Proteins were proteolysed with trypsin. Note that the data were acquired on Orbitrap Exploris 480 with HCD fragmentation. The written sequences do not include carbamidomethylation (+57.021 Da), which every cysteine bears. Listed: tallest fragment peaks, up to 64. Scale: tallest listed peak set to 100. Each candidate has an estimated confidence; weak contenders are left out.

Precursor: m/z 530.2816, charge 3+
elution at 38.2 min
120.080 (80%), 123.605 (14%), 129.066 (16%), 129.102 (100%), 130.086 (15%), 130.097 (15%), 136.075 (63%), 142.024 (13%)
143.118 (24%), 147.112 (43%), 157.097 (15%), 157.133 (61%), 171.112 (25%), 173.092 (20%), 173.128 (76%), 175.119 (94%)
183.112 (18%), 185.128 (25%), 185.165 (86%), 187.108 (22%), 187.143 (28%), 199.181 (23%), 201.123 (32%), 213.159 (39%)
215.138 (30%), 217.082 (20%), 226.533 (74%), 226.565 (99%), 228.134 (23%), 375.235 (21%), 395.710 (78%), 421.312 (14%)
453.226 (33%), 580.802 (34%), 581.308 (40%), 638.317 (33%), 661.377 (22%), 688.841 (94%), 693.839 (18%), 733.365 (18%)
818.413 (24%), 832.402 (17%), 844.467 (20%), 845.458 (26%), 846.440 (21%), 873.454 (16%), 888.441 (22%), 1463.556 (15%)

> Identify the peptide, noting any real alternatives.
VLTDAAIN(+0.98)GRSDSLR [98%]

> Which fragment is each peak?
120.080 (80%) [?], 123.605 (14%) [?], 129.066 (16%) [?], 129.102 (100%) [?], 130.086 (15%) [?], 130.097 (15%) [?], 136.075 (63%) [?], 142.024 (13%) [?]
143.118 (24%) [?], 147.112 (43%) [?], 157.097 (15%) [?], 157.133 (61%) [?], 171.112 (25%) [?], 173.092 (20%) [?], 173.128 (76%) [?], 175.119 (94%) [y1]
183.112 (18%) [?], 185.128 (25%) [?], 185.165 (86%) [a2], 187.108 (22%) [?], 187.143 (28%) [?], 199.181 (23%) [?], 201.123 (32%) [?], 213.159 (39%) [b2]
215.138 (30%) [?], 217.082 (20%) [?], 226.533 (74%) [?], 226.565 (99%) [?], 228.134 (23%) [?], 375.235 (21%) [y3], 395.710 (78%) [y7++], 421.312 (14%) [?]
453.226 (33%) [y8++], 580.802 (34%) [y11++], 581.308 (40%) [y11++ M+1], 638.317 (33%) [y12++], 661.377 (22%) [?], 688.841 (94%) [y13++], 693.839 (18%) [?], 733.365 (18%) [?]
818.413 (24%) [?], 832.402 (17%) [?], 844.467 (20%) [?], 845.458 (26%) [?], 846.440 (21%) [?], 873.454 (16%) [?], 888.441 (22%) [?], 1463.556 (15%) [?]